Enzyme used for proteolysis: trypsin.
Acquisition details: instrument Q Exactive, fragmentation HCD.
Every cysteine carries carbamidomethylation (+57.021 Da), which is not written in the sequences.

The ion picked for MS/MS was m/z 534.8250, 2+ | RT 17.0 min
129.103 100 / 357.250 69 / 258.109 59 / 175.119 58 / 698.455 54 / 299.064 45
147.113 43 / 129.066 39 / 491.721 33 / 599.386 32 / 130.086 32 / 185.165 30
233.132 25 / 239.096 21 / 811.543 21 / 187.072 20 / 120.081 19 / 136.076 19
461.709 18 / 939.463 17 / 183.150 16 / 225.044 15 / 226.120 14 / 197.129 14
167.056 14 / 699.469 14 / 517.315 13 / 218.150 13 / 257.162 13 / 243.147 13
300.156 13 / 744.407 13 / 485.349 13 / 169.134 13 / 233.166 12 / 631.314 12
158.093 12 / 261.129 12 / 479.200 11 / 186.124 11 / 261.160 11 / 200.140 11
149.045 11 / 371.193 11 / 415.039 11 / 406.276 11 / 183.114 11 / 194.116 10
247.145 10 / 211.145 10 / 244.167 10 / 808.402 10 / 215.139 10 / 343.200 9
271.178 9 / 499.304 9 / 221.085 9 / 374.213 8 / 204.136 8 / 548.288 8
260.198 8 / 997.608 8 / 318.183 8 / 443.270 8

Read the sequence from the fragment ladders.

The precursor m/z of 534.8250 at charge 2+ translates to a neutral mass of 1067.635 Da.

We read the y series from the C-terminus, starting from water plus a proton (19.018):
y1 147.113: +128.095 = K
y2 260.198: +113.085 = L/I
y3 357.250: +97.052 = P
y4 485.349: +128.099 = K
y5 599.386: +114.037 = N
y6 698.455: +99.069 = V
y7 811.543: +113.088 = L/I
y? 997.608: +186.065 = a gap that may be W, or A + D, or E + G (this step gives no order)
MH+ - last y ion: 71.03 = A

b-ion ladder, read starting at the N-terminus, from a single proton (1.007):
b? 129.066: +128.059 = a gap that may be Q, or A + G (this step gives no order)
b? 258.109: +129.043 = E
b? 371.193: +113.084 = L/I

Joining the ladders at b 129.066 and y 997.608: 57.02 = G

Record: peptide AGEIVNKPIK, matched; mass 1067.634 Da, calculated. Note that the steps do not separate L from I.

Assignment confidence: 99%
Peak labels: [(147.113, "y1"), (260.198, "y2"), (357.250, "y3"), (485.349, "y4"), (599.386, "y5"), (698.455, "y6"), (811.543, "y7"), (406.276, "y7^2"), (997.608, "y9"), (499.304, "y9^2"), (129.066, "b2"), (258.109, "b3"), (371.193, "b4"), (129.103, "y1-H2O"), (130.086, "y1-NH3"), (343.200, "a4"), (300.156, "int(GEI)")]